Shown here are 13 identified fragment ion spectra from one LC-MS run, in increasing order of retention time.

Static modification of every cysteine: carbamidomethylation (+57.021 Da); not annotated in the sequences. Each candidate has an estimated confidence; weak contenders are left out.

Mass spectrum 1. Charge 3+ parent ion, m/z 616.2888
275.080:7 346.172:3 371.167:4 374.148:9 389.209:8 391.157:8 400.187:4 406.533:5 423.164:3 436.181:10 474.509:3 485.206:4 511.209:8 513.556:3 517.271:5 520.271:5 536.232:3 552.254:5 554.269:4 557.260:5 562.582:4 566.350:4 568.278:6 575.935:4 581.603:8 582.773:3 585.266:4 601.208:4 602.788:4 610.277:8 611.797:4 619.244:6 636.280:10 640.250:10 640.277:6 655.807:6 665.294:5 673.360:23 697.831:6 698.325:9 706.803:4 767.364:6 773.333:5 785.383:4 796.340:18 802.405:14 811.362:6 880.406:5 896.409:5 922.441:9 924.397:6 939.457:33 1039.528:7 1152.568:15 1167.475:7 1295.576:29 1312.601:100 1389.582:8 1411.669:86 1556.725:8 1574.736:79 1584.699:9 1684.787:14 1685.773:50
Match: SGQYVCNVHEGVQNQK
Posterior probability: 99%
Could also be: n/a
Precursor error: +1.0 ppm
What each peak is: 389.21 is y3; 517.27 is y4; 673.36 is y6; 802.41 is y7; 939.46 is y8; 1152.57 is y10; 1312.60 is y11; 1411.67 is y12; 1574.74 is y13; 880.41 is y15²⁺; 436.18 is b4; 785.38 is y7-NH3; 922.44 is y8-NH3; 568.28 is y10-NH3²⁺; 1295.58 is y11-NH3; 697.83 is y12-NH3²⁺; 1556.73 is y13-H2O; 1684.79 is y14-H2O; 1685.77 is y14-NH3; 610.28 is prec-H2O³⁺; 275.08 is CN internal; 371.17 is QNQ internal; 374.15 is VCN internal; 511.21 is CNVH internal

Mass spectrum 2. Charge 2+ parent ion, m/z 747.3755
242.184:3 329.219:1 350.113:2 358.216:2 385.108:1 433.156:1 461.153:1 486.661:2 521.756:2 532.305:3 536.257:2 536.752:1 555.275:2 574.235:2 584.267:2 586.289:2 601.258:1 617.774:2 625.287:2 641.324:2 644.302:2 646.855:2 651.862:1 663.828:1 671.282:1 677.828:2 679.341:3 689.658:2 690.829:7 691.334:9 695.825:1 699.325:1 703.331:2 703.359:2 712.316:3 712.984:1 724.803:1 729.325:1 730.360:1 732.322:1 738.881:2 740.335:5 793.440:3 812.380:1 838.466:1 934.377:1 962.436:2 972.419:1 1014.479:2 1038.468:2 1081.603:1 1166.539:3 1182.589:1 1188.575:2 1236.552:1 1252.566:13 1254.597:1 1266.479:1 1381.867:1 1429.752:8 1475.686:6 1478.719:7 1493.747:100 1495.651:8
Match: IKSDEELM[Oxidation]GNITK
Posterior probability: 90%
Could also be: n/a
Precursor error: -5.3 ppm
What each peak is: 532.31 is y5; 679.34 is y6; 1252.57 is y11; 690.83 is y12²⁺; 242.18 is b2; 329.22 is b3; 962.44 is b8; 617.77 is y11-H2O²⁺; 555.28 is b5-H2O; 1182.59 is b11-CH4SO; 1493.75 is prec; 691.33 is y12²⁺ isotope

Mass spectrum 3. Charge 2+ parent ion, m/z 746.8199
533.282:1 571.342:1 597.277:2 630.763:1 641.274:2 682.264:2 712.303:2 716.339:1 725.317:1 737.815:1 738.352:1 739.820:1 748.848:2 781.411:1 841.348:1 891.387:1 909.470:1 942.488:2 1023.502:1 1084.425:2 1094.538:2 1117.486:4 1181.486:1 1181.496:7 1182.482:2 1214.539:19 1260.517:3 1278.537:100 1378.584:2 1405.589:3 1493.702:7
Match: DVPPENEDFM[Oxidation]QR
Posterior probability: 99%
Could also be: n/a
Precursor error: -3.2 ppm
What each peak is: 597.28 is y4; 712.30 is y5; 841.35 is y6; 1084.43 is y8; 1181.49 is y9; 1278.54 is y10; 533.28 is y4-CH4SO; 891.39 is y7-CH4SO; 1117.49 is y9-CH4SO; 1214.54 is y10-CH4SO; 1260.52 is y10-H2O; 630.76 is y10-H2O²⁺; 737.82 is prec-H2O²⁺; 682.26 is PPENED internal; 1182.48 is y9 isotope

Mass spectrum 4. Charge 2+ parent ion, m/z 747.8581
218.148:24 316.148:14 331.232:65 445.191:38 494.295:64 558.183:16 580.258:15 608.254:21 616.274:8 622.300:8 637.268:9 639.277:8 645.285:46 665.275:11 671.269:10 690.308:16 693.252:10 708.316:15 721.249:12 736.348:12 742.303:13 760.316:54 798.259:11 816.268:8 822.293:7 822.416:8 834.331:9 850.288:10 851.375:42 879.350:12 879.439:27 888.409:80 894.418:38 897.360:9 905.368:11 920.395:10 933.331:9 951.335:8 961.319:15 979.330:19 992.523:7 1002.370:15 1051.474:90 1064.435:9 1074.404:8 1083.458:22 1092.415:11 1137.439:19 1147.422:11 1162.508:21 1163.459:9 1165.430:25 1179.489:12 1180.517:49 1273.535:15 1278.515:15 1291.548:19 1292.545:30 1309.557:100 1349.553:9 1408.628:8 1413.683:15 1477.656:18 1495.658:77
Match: LDCNLGTVTESSAK
Posterior probability: 90%
Could also be: n/a
Precursor error: -1.0 ppm
What each peak is: 218.15 is y2; 622.30 is y6; 822.42 is y8; 879.44 is y9; 992.52 is y10; 616.27 is b5

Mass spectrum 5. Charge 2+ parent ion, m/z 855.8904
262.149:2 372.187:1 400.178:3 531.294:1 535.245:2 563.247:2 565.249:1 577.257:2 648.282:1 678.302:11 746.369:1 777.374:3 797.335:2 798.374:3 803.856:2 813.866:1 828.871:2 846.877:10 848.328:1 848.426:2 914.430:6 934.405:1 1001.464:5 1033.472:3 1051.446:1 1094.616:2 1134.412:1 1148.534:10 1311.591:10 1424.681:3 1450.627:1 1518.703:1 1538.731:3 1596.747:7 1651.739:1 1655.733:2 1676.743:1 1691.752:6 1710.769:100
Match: DGNLYFSHVTEADSR
Posterior probability: 99%
Could also be: n/a
Precursor error: +1.0 ppm
What each peak is: 262.15 is y2; 577.26 is y5; 678.30 is y6; 777.37 is y7; 914.43 is y8; 1001.46 is y9; 1148.53 is y10; 1311.59 is y11; 1424.68 is y12; 1538.73 is y13; 798.37 is y14²⁺; 400.18 is b4; 563.25 is b5; 797.34 is b7; 934.41 is b8; 1033.47 is b9; 372.19 is a4; 846.88 is prec-H2O²⁺; 1710.77 is prec

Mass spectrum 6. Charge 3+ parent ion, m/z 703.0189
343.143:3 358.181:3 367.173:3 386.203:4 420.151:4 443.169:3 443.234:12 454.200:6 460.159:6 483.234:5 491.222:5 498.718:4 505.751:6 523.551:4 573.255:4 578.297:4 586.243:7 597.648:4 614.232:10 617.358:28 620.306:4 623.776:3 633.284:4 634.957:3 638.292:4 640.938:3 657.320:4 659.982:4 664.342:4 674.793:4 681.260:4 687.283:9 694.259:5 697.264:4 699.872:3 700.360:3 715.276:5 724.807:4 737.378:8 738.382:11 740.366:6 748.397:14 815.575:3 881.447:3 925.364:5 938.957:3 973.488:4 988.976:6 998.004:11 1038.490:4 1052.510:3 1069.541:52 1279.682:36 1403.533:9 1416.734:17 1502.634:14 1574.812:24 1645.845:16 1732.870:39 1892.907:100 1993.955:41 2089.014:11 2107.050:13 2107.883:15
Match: ITCSATGHPLPSHMSIELR
Posterior probability: 99%
Could also be: n/a
Precursor error: -0.1 ppm
What each peak is: 617.36 is y5; 748.40 is y6; 443.23 is y7²⁺; 1069.54 is y9; 1279.68 is y11; 1416.73 is y12; 737.38 is y13²⁺; 1574.81 is y14; 1645.85 is y15; 1732.87 is y16; 578.30 is y16³⁺; 1892.91 is y17; 1993.96 is y18; 1038.49 is b10; 1052.51 is y9-NH3; 699.87 is y12-H2O²⁺; 700.36 is y12-NH3²⁺; 988.98 is y18-NH3²⁺; 454.20 is b9-H2O²⁺; 367.17 is ATGH internal; 420.15 is TCSA internal; 443.17 is SHMS internal

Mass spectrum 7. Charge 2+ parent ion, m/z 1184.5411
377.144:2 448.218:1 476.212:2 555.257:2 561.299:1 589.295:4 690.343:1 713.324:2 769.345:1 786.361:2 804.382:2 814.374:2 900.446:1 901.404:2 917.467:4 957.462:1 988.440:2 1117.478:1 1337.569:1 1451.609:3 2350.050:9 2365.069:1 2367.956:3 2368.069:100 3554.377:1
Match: FNDVITNLGGGYESSTGTFTCK
Posterior probability: 99%
Could also be: n/a
Precursor error: -0.5 ppm
What each peak is: 555.26 is y4; 713.32 is y6; 814.37 is y7; 901.40 is y8; 988.44 is y9; 1117.48 is y10; 1337.57 is y12; 1451.61 is y14; 377.14 is b3; 476.21 is b4; 589.30 is b5; 690.34 is b6; 804.38 is b7; 917.47 is b8; 900.45 is b8-NH3; 957.46 is b9-NH3; 448.22 is a4; 561.30 is a5; 2368.07 is prec

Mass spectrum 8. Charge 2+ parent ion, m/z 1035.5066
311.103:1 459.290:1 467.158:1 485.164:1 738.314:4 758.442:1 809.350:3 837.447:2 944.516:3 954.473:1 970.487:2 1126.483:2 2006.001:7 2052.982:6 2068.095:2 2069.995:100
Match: YM[Oxidation]SSGPVAAM[Oxidation]VWEGLNVVK
Posterior probability: 90%
Could also be: n/a
Precursor error: +1.2 ppm
What each peak is: 459.29 is y4; 758.44 is y7; 944.52 is y8; 311.10 is b2; 485.16 is b4; 738.31 is b7; 809.35 is b8; 1126.48 is b11; 467.16 is b4-H2O; 2070.00 is prec

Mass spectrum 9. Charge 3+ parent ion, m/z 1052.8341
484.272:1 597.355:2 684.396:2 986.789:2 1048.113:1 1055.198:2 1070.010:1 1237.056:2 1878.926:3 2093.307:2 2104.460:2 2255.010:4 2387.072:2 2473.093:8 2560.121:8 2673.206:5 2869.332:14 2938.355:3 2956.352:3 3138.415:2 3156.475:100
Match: LSSPVISSMDCTPPCLAWYFQKPGEASK
Posterior probability: 90%
Could also be: n/a
Precursor error: +1.2 ppm
What each peak is: 1878.93 is y16; 2255.01 is y19; 2473.09 is y21; 1237.06 is y21²⁺; 2560.12 is y22; 2673.21 is y23; 2869.33 is y25; 2956.35 is y26; 484.27 is b5; 597.36 is b6; 684.40 is b7; 2938.36 is y26-H2O; 3156.48 is prec

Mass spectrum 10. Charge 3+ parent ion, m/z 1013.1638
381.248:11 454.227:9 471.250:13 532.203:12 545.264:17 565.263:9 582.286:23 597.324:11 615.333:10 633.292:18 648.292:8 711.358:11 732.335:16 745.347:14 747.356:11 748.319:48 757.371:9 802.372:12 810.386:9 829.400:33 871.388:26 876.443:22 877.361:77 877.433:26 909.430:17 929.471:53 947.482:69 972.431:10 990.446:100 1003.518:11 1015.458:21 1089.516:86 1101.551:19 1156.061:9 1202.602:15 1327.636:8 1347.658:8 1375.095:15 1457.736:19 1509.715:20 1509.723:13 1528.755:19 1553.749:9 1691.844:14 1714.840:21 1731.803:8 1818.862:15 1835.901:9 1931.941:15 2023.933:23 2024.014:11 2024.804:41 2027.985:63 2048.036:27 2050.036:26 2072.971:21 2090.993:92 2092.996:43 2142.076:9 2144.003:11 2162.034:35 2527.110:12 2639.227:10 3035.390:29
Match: VVTVDTNFAPLDQQYGSIVLEDSQENR
Posterior probability: 90%
Could also be: n/a
Precursor error: +0.6 ppm
What each peak is: 633.29 is y5; 748.32 is y6; 877.36 is y7; 990.45 is y8; 1089.52 is y9; 545.26 is y9²⁺; 1202.60 is y10; 1509.72 is y13; 2090.99 is y18; 2162.03 is y19; 2639.23 is y23; 615.33 is b6; 876.44 is b8; 947.48 is b9; 1528.76 is b14; 1691.84 is b15; 1835.90 is b17; 2048.04 is b19; 972.43 is y8-H2O; 810.39 is y14-H2O²⁺; 2072.97 is y18-H2O; 2144.00 is y19-H2O; 381.25 is b4-H2O; 597.32 is b6-H2O; 711.36 is b7-H2O; 929.47 is b9-H2O; 1731.80 is b16-NH3; 1818.86 is b17-NH3; 1931.94 is b18-NH3; 454.23 is PLDQ internal; 582.29 is PLDQQ internal; 745.35 is PLDQQY internal

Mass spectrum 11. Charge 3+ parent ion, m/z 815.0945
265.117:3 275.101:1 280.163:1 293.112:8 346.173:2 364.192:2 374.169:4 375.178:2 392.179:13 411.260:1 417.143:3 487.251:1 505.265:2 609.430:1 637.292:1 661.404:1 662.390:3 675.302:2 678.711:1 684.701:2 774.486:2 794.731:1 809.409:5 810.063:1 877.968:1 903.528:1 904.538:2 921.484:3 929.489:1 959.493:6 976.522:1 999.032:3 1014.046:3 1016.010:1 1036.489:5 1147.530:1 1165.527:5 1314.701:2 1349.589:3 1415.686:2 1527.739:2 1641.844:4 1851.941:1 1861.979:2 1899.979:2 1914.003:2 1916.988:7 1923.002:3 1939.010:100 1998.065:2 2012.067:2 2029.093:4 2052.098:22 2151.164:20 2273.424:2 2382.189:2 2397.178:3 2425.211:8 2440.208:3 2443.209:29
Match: EYVLPSILLHIEPEANYVSEK
Posterior probability: 90%
Could also be: n/a
Precursor error: -2.7 ppm
What each peak is: 1036.49 is y9; 1165.53 is y10; 1415.69 is y12; 1641.84 is y14; 877.97 is y15²⁺; 921.48 is y16²⁺; 1939.01 is y17; 2052.10 is y18; 684.70 is y18³⁺; 2151.16 is y19; 293.11 is b2; 392.18 is b3; 505.27 is b4; 1147.53 is y10-H2O; 275.10 is b2-H2O; 374.17 is b3-H2O; 487.25 is b4-H2O; 265.12 is a2; 411.26 is LPSI internal; 661.40 is PSILLH internal

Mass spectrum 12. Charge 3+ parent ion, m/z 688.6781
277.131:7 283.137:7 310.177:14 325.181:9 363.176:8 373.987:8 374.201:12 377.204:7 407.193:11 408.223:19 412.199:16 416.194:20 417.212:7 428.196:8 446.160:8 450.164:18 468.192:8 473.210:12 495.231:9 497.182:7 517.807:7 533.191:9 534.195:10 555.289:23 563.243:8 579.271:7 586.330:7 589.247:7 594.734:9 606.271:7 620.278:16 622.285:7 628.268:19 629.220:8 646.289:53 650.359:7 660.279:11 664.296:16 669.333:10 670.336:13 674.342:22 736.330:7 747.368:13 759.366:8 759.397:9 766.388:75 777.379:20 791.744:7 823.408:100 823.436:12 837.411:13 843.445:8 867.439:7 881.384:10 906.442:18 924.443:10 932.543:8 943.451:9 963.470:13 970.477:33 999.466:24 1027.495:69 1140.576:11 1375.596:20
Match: ISSM[Oxidation]QTIFLGFGPNFNFK
Posterior probability: 99%
Could also be: n/a
Precursor error: -3.0 ppm
What each peak is: 408.22 is y3; 555.29 is y4; 669.33 is y5; 766.39 is y6; 823.41 is y7; 970.48 is y8; 1027.50 is y9; 1140.58 is y10; 563.24 is b5; 664.30 is b6; 777.38 is b7; 924.44 is b8; 646.29 is b6-H2O; 759.37 is b7-H2O; 906.44 is b8-H2O; 416.19 is FGPN internal; 450.16 is SSM[Oxidation]Q internal; 473.21 is PNFN internal; 620.28 is PNFNF internal

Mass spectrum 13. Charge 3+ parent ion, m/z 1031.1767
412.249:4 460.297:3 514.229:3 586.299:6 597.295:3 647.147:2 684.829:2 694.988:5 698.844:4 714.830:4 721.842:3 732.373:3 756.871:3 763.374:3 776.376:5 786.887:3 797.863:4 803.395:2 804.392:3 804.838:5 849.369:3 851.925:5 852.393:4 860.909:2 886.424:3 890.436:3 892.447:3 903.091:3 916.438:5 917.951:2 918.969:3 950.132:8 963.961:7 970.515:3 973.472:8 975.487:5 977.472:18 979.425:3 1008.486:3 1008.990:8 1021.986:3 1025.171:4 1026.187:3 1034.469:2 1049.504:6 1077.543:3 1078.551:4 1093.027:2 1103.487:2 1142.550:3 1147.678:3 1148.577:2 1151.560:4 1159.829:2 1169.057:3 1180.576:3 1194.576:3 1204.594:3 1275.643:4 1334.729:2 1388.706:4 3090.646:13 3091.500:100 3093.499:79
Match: IM[Oxidation]ATDFPKEDNYVYLQAVSSAFTAHEK
Posterior probability: 90%
Could also be: n/a
Precursor error: +14.2 ppm
What each peak is: 732.37 is y6; 803.40 is y7; 890.44 is y8; 977.47 is y9; 1275.64 is y12; 1388.71 is y13; 1021.99 is y18²⁺; 1049.50 is b9; 852.39 is b14²⁺; 1008.49 is b17²⁺; 1180.58 is b21²⁺; 963.96 is b16-H2O²⁺; 1093.03 is b19-NH3²⁺; 1025.17 is prec-H2O³⁺; 3091.50 is prec

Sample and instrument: The peptides come from proteins digested with trypsin. The experiment used timsTOF Pro as its mass spectrometer.